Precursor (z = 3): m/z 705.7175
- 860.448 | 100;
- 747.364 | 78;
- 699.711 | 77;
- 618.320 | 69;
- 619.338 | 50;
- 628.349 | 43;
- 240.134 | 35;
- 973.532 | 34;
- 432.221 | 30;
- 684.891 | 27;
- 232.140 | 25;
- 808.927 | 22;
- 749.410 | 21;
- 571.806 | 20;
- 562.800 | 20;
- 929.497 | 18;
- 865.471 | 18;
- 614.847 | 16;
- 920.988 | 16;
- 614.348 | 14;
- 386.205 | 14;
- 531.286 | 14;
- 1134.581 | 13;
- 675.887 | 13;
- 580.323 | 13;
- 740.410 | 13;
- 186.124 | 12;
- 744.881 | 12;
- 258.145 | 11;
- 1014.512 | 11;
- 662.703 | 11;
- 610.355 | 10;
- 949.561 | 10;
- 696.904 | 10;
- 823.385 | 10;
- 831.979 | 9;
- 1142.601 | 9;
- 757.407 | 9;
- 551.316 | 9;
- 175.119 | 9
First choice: EKQLKEEEKILESVAEGR [99%]
Molecular formula: C90H155N25O33
Theoretical neutral mass: 2114.1219 Da
Precursor mass error: +4.1 ppm
Intensity explained: 88%
Bonds covered: 14 of 17
Source protein: Probable ATP-dependent RNA helicase DDX41 (DDX41, Q9UJV9)
Residues: 107-124
Organism: Homo sapiens
Observed mass: 2114.131 Da
Peaks accounted for: y1 175.12, y2 232.14, b2-H2O 240.13, b2 258.15, b3 386.21, y4 432.22, y5 531.29, y10^2 551.32, b9-H2O^2 562.80, b9^2 571.81, b5-NH3 610.36, y6 618.32, b10-H2O^2 619.34, b10^2 628.35, y17^3 662.70, b11-H2O^2 675.89, b11^2 684.89, precursor-H2O^3 699.71, b12-H2O^2 740.41, y13^2 744.88, y7 747.36, b12^2 749.41, y14^2 808.93, y8 860.45, y15^2 865.47, y16-NH3^2 920.99, y16^2 929.50, y9 973.53, b8 1014.51, b9 1142.60

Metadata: The material is from Homo sapiens. Proteolysis was carried out with trypsin. Method used for fragmentation: HCD.